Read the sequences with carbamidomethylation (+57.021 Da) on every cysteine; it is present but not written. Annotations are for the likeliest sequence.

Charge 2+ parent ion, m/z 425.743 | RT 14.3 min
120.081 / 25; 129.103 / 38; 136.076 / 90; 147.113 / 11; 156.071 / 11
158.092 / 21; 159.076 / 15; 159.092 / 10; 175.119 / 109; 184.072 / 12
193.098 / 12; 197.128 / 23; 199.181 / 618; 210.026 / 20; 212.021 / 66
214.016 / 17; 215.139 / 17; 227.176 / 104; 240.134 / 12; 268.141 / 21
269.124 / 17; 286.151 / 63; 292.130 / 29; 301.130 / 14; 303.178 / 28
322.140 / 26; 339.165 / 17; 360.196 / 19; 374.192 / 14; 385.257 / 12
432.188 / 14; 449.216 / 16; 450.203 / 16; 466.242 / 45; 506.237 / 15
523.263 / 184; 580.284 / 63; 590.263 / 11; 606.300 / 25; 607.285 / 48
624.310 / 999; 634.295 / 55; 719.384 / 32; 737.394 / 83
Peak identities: y1 +R (175.12); y2 +Q (303.18); y3 +Y (466.24); y4 +G (523.26); y5 +T (624.31); y6 +I (737.39); b2 +LI (227.18); y1-NH3 (158.09); y2-NH3 (286.15); y3-NH3 (449.22); y4-NH3 (506.24); y5-H2O (606.30); y5-NH3 (607.29); y6-H2O (719.38); y6-H2O^2 (360.20); a2 (199.18); internal-TG (159.08); internal-IT-H2O (197.13); internal-IT (215.14); internal-YQ (292.13); internal-TGY (322.14); Y immonium (136.08)
Sequence: LITGYQR
Probability: 99%
Share of listed intensity explained: 84%
Protein match: Pregnancy zone protein (PZP, P20742)
Residues: 1014-1020
Protein's organism: Homo sapiens
Observed mass: 849.471 Da
Cleavage: one end was not made by the enzyme
Order not shown by the fragments: none

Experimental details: The analysed material came from Homo sapiens. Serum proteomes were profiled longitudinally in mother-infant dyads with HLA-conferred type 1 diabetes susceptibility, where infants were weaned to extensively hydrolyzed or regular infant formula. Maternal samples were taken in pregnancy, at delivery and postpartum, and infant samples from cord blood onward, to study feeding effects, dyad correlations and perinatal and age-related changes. Experimental condition: material: serum; clinical group: HLA-conferred type 1 diabetes risk; time: time of delivery. Digestion of the proteins employed trypsin. Spectra were acquired by HCD fragmentation; the instrument was Q Exactive HF.